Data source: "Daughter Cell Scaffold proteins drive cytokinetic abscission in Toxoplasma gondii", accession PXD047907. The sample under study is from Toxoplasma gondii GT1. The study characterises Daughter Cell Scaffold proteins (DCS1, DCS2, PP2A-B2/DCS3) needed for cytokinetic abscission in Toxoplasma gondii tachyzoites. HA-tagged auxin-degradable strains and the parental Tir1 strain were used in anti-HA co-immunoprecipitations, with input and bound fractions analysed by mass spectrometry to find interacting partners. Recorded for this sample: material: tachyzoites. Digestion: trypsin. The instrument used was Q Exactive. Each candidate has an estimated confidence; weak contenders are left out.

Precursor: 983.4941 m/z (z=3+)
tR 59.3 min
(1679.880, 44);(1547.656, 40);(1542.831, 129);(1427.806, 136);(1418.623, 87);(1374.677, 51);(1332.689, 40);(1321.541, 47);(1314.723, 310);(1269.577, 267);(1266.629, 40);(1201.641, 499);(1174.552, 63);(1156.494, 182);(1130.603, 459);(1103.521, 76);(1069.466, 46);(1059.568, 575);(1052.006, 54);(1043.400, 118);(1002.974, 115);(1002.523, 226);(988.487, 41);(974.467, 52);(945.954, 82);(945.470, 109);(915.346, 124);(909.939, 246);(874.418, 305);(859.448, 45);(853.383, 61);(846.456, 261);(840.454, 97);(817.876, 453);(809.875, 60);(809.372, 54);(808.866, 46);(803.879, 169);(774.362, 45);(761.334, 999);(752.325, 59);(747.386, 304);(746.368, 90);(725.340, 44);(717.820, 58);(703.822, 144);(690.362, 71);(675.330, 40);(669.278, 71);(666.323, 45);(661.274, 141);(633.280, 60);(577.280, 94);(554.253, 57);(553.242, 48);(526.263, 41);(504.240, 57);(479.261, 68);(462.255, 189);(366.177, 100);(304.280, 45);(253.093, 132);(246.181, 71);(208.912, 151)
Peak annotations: y2 +VK = 246.181, y4 +SE = 462.255, y5 +D = 577.280, y6 +L = 690.362, y7 +G = 747.386, y8 +V = 846.456, y11 +GGV = 1059.568, y12 +A = 1130.603, y13 +A = 1201.641, y14 +L = 1314.723, y15 +I = 1427.806, y16 +D = 1542.831, y17 +H = 1679.880, y17(2+) = 840.454, y24(2+) = 1266.629, y26(2+) +SE = 1374.677, b5 = 554.253, b6 +D = 669.278, b8 +MD = 915.346, b9 +Q = 1043.400, b10 +L = 1156.494, b11 +L = 1269.577, b12(2+) +H = 703.822, b13(2+) +D = 761.334, b14(2+) +I = 817.876, b15(2+) +L = 874.418, b16(2+) +A = 909.939, b20(2+) = 1052.006, b13-18(2+) = 752.325, b14-18(2+) = 808.866, b14-17(2+) = 809.372, a5 = 526.263, internal-HD = 253.093, internal-LHD = 366.177, internal-LLHD = 479.261, b14-17(2+)+i = 809.875
Rank 1: TVSEHDMDQLLHDILAAGGVVGLDSEVK
Confidence: confident, 99%
Formula: C126H206N34O45S; Monoisotopic mass: 2947.4597 Da; Error: +0.3 ppm; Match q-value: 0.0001; Protein match: Microneme protein MIC5 (TGGT1_277080, S7W847); Residues: 152-179; Organism: Toxoplasma gondii; Precursor neutral mass: 2947.460 Da